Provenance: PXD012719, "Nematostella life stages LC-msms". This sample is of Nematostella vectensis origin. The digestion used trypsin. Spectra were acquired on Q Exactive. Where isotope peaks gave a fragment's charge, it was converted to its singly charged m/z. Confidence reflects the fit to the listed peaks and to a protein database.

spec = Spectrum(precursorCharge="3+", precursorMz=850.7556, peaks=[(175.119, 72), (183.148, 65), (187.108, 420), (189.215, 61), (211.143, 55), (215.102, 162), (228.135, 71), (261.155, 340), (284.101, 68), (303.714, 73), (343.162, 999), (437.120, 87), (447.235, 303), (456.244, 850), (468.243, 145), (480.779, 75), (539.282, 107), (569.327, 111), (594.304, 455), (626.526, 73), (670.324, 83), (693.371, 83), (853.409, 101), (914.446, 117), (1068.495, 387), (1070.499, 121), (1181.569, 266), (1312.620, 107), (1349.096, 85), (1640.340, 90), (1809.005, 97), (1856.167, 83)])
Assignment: DVQLLPLEQAMMLSQC[Carbamidomethyl]VFWNK (0.99)
Theoretical neutral mass: 2549.2481 Da; Error: -1.2 ppm; Explained intensity: 82%; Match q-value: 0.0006
Annotated peaks: internal LP-CO at 183.148 | a2 at 187.108 | internal LP at 211.143 | b2 at 215.102 | internal VQ at 228.135 | y2 at 261.155 | b3 at 343.162 | y3 at 447.235 | b4 at 456.244 | internal PLEQ at 468.243 | internal PLEQA at 539.282 | b5 at 569.327 | y4 at 594.304 | internal PLEQAM at 670.324 | y5 at 693.371 | y6 at 853.409 | y8 at 1068.495 | y9 at 1181.569 | y10 at 1312.620